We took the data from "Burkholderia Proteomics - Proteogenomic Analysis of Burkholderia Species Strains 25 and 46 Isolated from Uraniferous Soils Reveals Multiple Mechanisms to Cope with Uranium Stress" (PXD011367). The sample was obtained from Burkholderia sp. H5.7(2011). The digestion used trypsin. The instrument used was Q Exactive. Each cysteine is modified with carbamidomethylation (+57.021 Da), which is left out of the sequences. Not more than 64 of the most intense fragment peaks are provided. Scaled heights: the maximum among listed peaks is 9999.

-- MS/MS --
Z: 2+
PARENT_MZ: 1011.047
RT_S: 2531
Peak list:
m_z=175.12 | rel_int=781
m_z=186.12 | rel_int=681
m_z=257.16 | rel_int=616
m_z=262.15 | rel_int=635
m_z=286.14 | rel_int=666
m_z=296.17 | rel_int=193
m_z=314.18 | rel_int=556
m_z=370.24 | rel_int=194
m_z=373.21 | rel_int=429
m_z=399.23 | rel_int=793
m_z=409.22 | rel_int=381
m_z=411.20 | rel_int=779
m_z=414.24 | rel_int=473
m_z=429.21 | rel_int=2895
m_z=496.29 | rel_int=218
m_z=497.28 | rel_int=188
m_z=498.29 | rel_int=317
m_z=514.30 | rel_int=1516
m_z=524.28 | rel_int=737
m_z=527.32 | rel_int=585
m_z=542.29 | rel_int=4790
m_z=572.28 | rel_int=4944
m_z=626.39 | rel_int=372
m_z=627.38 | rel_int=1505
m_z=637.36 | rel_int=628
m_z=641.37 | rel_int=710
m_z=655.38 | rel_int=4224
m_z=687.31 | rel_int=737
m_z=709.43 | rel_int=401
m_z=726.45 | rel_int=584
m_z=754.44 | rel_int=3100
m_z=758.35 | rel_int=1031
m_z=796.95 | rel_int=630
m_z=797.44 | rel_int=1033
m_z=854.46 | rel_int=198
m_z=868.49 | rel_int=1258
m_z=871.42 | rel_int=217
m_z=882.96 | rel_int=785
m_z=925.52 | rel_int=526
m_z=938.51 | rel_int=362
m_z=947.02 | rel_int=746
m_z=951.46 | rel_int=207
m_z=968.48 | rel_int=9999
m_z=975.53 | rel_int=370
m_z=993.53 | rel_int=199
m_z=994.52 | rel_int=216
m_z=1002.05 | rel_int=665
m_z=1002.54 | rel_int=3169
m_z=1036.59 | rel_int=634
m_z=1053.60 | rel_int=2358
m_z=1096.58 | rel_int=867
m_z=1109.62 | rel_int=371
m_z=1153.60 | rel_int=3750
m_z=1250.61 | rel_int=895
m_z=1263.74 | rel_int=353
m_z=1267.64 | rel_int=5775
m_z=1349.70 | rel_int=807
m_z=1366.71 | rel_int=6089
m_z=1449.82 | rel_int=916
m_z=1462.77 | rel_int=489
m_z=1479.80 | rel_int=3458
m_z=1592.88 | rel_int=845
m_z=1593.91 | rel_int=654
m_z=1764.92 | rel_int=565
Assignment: AGKGDIIVNGKPIADYFSR
Confidence: confident
Could also be: none found
Modifications: none; Theoretical neutral mass: 2020.0742 Da; Explained intensity: 94%; Backbone bonds with an ion: 18 of 18; Protein: Small ribosomal subunit protein uS9 (rpsI, A0A081UZZ0); Protein positions: 23-41; Measured neutral mass: 2020.079 Da; Order taken from the database: none
Assignments:
m/z 175.12: y1
m/z 186.12: int(GK)
m/z 257.16: b3
m/z 262.15: y2
m/z 286.14: int(GDI)
m/z 296.17: b4-H2O
m/z 314.18: b4
m/z 399.23: int(GDII)
m/z 409.22: y3
m/z 411.20: b5-H2O
m/z 414.24: int(KGDI)
m/z 429.21: b5
m/z 514.30: a6
m/z 524.28: b6-H2O
m/z 542.29: b6
m/z 572.28: y4
m/z 627.38: a7
m/z 637.36: b7-H2O
m/z 655.38: b7
m/z 687.31: y5
m/z 726.45: a8
m/z 754.44: b8
m/z 758.35: y6
m/z 796.95: y14^2+
m/z 797.44: y14^2+ M+1
m/z 854.46: y15^2+
m/z 868.49: b9
m/z 871.42: y7
m/z 882.96: y16^2+
m/z 925.52: b10
m/z 938.51: y17-NH3^2+
m/z 947.02: y17^2+
m/z 951.46: y8-NH3
m/z 968.48: y8
m/z 975.53: y18^2+
m/z 1002.54: prec-NH3^2+
m/z 1036.59: b11-NH3
m/z 1053.60: b11
m/z 1096.58: y9
m/z 1153.60: y10
m/z 1250.61: y11-NH3
m/z 1263.74: b13
m/z 1267.64: y11
m/z 1349.70: y12-NH3
m/z 1366.71: y12
m/z 1449.82: b15
m/z 1462.77: y13-NH3
m/z 1479.80: y13
m/z 1592.88: y14
m/z 1764.92: y16